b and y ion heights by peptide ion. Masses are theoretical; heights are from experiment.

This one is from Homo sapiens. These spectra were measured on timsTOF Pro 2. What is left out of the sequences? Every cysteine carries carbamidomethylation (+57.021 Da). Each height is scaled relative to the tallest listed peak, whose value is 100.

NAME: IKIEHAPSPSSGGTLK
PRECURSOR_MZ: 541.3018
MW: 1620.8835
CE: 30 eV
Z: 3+
m/z, RelativeIntensity, ion
260.197, 51, y2
311.190, 71, b5(2+)
346.708, 79, b6(2+)
355.270, 38, b3
373.706, 78, y8(2+)
438.751, 70, b8(2+)
465.748, 58, y10(2+)
475.287, 34, y5
484.313, 31, b4
530.793, 76, b10(2+)
562.320, 86, y6
569.796, 52, y12(2+)
621.372, 55, b5
631.330, 34, b13(2+)
634.318, 75, y13(2+)
649.352, 75, y7
681.854, 58, b14(2+)
690.859, 100, y14(2+)
692.409, 27, b6
746.404, 98, y8
754.907, 67, y15(2+)
833.436, 41, y9
876.494, 41, b8
930.489, 32, y10
1001.526, 13, y11

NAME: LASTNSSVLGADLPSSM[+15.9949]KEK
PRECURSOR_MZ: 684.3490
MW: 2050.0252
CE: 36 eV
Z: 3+
m/z, RelativeIntensity, ion
411.705, 62, y7(2+)
551.286, 67, y4
574.283, 48, b6
589.790, 100, y11(2+)
638.318, 24, y5
646.332, 62, y12(2+)
661.315, 19, b7
695.866, 50, y13(2+)
725.350, 29, y6
739.382, 78, y14(2+)
760.384, 53, b8
782.898, 79, y15(2+)
822.403, 93, y7
839.919, 91, y16(2+)
873.468, 54, b9
890.443, 37, y17(2+)
930.489, 36, b10
933.959, 97, y18(2+)
935.487, 29, y8
952.967, 23, b19(2+)
969.478, 56, y19(2+)
1050.514, 9, y9
1116.553, 19, b12
1121.551, 40, y10
1178.572, 34, y11
1291.656, 26, y12

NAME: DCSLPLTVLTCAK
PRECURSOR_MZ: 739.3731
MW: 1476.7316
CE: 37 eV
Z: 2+
m/z, RelativeIntensity, ion
276.065, 47, b2
363.097, 77, b3
378.181, 15, y3
476.181, 63, b4
479.228, 28, y4
592.312, 93, y5
686.318, 72, b6
691.381, 69, y6
792.428, 32, y7
905.512, 43, y8
999.518, 25, b9
1002.565, 100, y9
1115.649, 28, y10
1202.681, 53, y11

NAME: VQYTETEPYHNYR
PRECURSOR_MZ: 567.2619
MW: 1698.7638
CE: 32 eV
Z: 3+
m/z, RelativeIntensity, ion
228.134, 18, b2
295.146, 14, y4(2+)
338.182, 9, y2
391.198, 18, b3
425.204, 24, y6(2+)
452.225, 15, y3
489.725, 15, y7(2+)
492.245, 7, b4
540.249, 20, y8(2+)
589.284, 10, y4
604.770, 31, y9(2+)
624.780, 12, b10(2+)
655.294, 20, y10(2+)
736.826, 28, y11(2+)
752.347, 20, y5
763.333, 7, b12(2+)
800.855, 1, y12(2+)
849.400, 100, y6
851.378, 8, b7
948.431, 2, b8
978.443, 18, y7
1079.490, 22, y8
1208.533, 16, y9
1309.581, 9, y10

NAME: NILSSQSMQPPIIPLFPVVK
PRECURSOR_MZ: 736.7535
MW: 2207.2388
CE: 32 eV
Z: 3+
m/z, RelativeIntensity, ion
400.257, 80, y7(2+)
442.302, 82, y4
610.394, 96, y11(2+)
674.424, 100, y12(2+)
730.373, 71, b7
799.508, 38, y7
847.489, 96, y15(2+)
912.592, 39, y8
989.472, 45, b9
1025.676, 51, y9
1122.729, 68, y10
1219.781, 63, y11
1409.746, 42, b13

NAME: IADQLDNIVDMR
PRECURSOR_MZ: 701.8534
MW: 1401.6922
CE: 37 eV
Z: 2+
m/z, RelativeIntensity, ion
306.159, 44, y2
421.186, 37, y3
428.214, 100, b4
520.255, 46, y4
541.298, 55, b5
633.339, 100, y5
656.325, 64, b6
747.382, 62, y6
862.409, 56, y7
975.493, 45, y8
982.520, 38, b9
1218.578, 62, y10
1289.615, 69, y11